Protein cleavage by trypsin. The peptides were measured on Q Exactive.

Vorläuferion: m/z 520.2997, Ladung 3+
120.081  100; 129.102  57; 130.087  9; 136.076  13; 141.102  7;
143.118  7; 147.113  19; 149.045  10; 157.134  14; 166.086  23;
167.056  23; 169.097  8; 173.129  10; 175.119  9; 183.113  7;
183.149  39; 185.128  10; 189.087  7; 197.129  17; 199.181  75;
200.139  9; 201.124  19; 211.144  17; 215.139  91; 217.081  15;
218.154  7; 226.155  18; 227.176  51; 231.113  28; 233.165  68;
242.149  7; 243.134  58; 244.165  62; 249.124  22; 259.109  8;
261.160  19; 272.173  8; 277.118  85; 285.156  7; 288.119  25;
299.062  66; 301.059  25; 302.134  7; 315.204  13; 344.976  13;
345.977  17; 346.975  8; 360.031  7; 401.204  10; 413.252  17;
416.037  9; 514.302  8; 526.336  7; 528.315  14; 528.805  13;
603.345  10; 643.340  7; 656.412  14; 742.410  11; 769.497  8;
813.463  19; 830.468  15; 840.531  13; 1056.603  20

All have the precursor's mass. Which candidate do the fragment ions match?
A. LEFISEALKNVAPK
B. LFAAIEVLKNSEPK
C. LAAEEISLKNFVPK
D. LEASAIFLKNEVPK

The peptide is LEFISEALKNVAPK (A). Looking at matched b and y ions, we get 10 for A, 3 for B, 3 for C and 4 for D.

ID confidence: 99%
Fragment matches: {"immonium F": 120.08, "a2": 215.14, "y2": 244.17, "b2": 243.13, "y1-H2O": 129.10, "int SEA": 288.12, "y10": 1056.60, "y1": 147.11, "y2-H2O": 226.16, "int KNVA": 413.25, "y5": 528.32, "y6": 656.41, "y10^2": 528.81, "y3": 315.20, "y8": 840.53, "int ISEA": 401.20, "y1-NH3": 130.09, "y7": 769.50, "parent-H2O^3": 514.30, "int NVA": 285.16}